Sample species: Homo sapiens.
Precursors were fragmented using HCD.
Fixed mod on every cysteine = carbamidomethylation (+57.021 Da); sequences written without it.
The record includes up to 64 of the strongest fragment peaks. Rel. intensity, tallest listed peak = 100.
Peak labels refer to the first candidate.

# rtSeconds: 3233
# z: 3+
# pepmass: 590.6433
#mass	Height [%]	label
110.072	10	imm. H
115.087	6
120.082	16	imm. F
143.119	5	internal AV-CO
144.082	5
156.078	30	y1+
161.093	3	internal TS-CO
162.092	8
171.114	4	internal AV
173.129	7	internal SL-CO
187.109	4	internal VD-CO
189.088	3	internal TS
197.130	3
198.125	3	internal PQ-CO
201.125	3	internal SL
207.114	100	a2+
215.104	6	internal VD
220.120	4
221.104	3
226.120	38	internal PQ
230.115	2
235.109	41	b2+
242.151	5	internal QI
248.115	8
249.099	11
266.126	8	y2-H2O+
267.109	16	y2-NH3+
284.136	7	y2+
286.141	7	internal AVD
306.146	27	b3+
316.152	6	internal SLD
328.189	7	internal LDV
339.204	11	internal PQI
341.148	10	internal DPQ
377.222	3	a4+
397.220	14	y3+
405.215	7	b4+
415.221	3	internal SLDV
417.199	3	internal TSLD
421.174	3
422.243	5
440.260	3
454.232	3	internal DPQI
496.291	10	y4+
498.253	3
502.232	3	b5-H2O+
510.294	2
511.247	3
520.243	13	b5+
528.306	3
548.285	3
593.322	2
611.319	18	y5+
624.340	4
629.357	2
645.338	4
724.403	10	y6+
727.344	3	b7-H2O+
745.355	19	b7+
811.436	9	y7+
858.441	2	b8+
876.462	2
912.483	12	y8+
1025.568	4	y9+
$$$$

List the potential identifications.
{"SFAVDPQITSLDVLQH": "near certain, 99%"}

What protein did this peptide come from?
TBC1 domain family member 25 (TBC1D25, Q3MII6), residues 53 to 68.

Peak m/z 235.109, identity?
m/z 235.109 represents b2+, namely the first 2 residues (SF), charge 1+.

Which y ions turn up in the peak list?
y1, y2, y3, y4, y5, y6, y7, y8 and y9.